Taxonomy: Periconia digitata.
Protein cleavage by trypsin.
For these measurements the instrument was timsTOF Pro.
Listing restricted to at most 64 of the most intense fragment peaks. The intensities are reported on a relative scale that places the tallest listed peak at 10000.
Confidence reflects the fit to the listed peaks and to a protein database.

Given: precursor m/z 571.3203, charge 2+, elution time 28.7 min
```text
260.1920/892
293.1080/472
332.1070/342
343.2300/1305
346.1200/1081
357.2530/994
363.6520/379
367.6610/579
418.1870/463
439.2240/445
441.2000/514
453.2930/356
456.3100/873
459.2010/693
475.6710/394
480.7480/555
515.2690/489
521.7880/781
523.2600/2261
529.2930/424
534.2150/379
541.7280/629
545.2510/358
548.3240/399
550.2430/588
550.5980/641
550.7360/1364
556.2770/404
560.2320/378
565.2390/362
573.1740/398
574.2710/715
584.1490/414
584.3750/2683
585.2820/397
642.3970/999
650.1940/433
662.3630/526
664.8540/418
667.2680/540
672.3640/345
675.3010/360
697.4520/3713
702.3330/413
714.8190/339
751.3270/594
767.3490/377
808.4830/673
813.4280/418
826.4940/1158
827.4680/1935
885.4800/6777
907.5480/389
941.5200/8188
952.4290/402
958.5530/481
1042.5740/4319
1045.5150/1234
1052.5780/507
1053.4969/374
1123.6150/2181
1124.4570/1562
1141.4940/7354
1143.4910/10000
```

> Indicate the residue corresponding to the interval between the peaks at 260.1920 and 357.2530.
That is a gap of 97.0610, so it matches proline (P) (residue mass 97.0528).

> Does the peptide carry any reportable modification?
The answer is no.

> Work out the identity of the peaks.
y8 = 941.5200, y9 = 1042.5740, y6 = 697.4520, y5 = 584.3750, y7 = 826.4940, internal-TDE = 346.1200, y3 = 357.2530, y2 = 260.1920, y9^2 = 521.7880, internal-TDEI = 459.2010, y7-18 = 808.4830

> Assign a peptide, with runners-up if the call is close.
VTDEILNPLK (confidence 99%)

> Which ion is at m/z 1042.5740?
Peak m/z 1042.5740 -> y9: the last 9 residues (TDEILNPLK), charge 1+.